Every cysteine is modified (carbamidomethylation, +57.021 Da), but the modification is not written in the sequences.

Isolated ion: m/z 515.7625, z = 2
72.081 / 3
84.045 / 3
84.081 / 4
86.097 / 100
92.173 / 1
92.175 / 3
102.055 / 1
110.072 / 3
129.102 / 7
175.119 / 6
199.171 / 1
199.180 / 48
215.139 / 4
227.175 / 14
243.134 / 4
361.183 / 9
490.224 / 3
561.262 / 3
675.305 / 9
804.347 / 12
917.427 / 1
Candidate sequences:
1. ILENAEGER | 99%
Elemental formula: C42H71N13O17
Theoretical neutral mass: 1029.5091 Da
Precursor mass error: +1.3 ppm
Intensity explained: 91%
Bond coverage: 7 of 8
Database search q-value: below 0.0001
Protein match: Chaperone protein DnaK (dnaK, B6EKA1)
Observed mass: 1029.510 Da
Interpreted peaks: 84.045: Imm-E-H2O | 86.097: Imm-L/I | 102.055: Imm-E | 175.119: y1 | 199.180: a2 | 215.139: internal LE-CO | 227.175: b2 | 243.134: internal LE | 361.183: y3 | 490.224: y4 | 561.262: y5 | 675.305: y6 | 804.347: y7 | 917.427: y8

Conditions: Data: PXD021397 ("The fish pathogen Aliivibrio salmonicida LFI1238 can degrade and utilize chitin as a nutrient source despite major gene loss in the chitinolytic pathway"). The analysed material came from Aliivibrio salmonicida LFI1238. The sample: strain: LFI1238; medium: minimal medium with 1% beta-chitin as sole carbon source; time: mid-exponential phase. Digestion protease: trypsin. MS instrument: Q Exactive | fragmentation: HCD.